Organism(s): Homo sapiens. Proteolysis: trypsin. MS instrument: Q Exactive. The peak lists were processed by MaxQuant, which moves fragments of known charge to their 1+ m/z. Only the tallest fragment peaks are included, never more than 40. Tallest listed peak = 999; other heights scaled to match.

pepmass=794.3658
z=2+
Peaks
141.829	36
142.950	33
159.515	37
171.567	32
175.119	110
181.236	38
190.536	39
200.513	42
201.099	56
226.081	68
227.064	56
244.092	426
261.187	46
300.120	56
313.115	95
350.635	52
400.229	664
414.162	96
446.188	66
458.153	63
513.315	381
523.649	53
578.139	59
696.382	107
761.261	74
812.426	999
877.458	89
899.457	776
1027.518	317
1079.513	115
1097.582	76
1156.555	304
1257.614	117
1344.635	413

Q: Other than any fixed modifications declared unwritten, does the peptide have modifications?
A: Negative.

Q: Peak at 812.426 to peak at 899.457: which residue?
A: The observed gap, 87.031, agrees with the residue mass of serine (S), 87.032.

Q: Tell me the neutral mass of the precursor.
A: 1586.717 Da, the result of (m/z minus 1.00728) times 2.

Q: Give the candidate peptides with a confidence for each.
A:
#1 DQSTEQSPSDLPQR (99%)

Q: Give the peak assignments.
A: y7 = 812.426; y8 = 899.457; y3 = 400.229; b2 = 244.092; y12 = 1344.635; y4 = 513.315; y9 = 1027.518; y10 = 1156.555; y11 = 1257.614; y1 = 175.119; b4-H2O = 414.162; b3-H2O = 313.115; b2-H2O = 226.081; int QSTE = 446.188; b2-NH3 = 227.064; int PSD = 300.120

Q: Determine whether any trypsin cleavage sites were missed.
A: There are none.

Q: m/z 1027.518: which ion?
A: Peak m/z 1027.518 -> y9: the last 9 residues (QSPSDLPQR), charge 1+.